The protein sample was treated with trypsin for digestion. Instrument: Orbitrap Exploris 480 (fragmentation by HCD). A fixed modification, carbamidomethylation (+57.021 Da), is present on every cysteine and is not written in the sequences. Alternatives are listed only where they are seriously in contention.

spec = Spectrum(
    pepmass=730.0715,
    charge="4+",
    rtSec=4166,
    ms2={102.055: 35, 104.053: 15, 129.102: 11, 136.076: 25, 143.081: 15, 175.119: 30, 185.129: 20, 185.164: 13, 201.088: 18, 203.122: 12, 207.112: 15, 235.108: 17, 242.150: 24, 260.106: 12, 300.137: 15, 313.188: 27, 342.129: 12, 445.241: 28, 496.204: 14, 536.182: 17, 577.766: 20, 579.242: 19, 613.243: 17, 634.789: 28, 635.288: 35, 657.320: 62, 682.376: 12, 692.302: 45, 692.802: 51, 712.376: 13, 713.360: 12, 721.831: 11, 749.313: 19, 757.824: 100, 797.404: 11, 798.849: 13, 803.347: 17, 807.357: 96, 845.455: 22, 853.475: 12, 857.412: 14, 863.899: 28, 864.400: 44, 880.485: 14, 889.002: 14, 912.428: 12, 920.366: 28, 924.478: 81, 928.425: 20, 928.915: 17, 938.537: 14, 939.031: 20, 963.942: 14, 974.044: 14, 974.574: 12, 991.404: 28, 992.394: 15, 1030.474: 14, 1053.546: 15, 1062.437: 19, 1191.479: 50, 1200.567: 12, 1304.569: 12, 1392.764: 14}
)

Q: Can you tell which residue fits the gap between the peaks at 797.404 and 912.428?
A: Gap: 115.024 | Match: aspartate (D) | Residue mass: 115.027

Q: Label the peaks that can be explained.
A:
m/z 102.055: E immonium
m/z 104.053: M immonium
m/z 136.076: Y immonium
m/z 143.081: internal AA
m/z 175.119: y1
m/z 201.088: internal EA
m/z 207.112: a2
m/z 235.108: b2
m/z 342.129: internal PDE
m/z 577.766: y10²⁺
m/z 579.242: b5
m/z 613.243: internal PDEAAE
m/z 634.789: y11²⁺
m/z 635.288: y11²⁺ iso1
m/z 682.376: y5
m/z 692.302: y12²⁺
m/z 692.802: y12²⁺ iso1
m/z 749.313: y13-NH3²⁺
m/z 757.824: y13²⁺
m/z 797.404: y6
m/z 798.849: y14-NH3²⁺
m/z 807.357: y14²⁺
m/z 863.899: y15²⁺
m/z 864.400: y15²⁺ iso1
m/z 912.428: y7
m/z 920.366: b8
m/z 928.425: y16²⁺
m/z 963.942: y17²⁺
m/z 991.404: b9
m/z 1062.437: b10
m/z 1191.479: b11
m/z 1304.569: b12

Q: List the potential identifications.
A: YATENPDEAAEIVMDNGGQDDNHQKR (confidence 0.99)
Further peaks fit a co-eluting peptide: VCM[+15.9949]EPGIPDPNSK [z=2] - b2 260.106, y4 445.241, b4 536.182, y6 657.320, b7 803.347, y9 924.478